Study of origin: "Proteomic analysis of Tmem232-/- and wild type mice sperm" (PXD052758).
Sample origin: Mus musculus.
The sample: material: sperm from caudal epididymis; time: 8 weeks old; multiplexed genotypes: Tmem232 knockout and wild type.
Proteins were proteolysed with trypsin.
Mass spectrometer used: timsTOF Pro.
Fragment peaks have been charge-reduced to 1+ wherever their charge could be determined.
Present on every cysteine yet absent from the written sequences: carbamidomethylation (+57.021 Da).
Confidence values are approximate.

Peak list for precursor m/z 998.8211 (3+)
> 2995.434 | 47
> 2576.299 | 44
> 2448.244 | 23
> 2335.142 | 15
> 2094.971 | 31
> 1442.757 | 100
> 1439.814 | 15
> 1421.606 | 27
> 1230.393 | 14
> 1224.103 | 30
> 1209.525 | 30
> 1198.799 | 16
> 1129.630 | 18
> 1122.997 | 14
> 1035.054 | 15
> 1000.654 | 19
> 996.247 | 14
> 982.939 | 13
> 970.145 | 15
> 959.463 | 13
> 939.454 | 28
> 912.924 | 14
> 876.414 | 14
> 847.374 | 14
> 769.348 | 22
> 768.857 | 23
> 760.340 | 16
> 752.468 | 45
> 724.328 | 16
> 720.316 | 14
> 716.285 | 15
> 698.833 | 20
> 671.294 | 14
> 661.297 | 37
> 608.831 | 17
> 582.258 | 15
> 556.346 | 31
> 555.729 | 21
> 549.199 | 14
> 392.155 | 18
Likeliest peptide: STCAQLENPSVETLPESTFEPVPIQAK with a sodium ion in place of a proton (+21.982 Da); the site is not settled (prob. 40%) / another sequence or form (prob. 60%)
Neutral mass: 2993.441 Da
Peak assignments:
mz,ion
556.346,y5
752.468,y7
1129.630,y10
608.831,y11++
1442.757,y13
1035.054,y19++
661.297,b6
1209.525,b11
1421.606,b13-H2O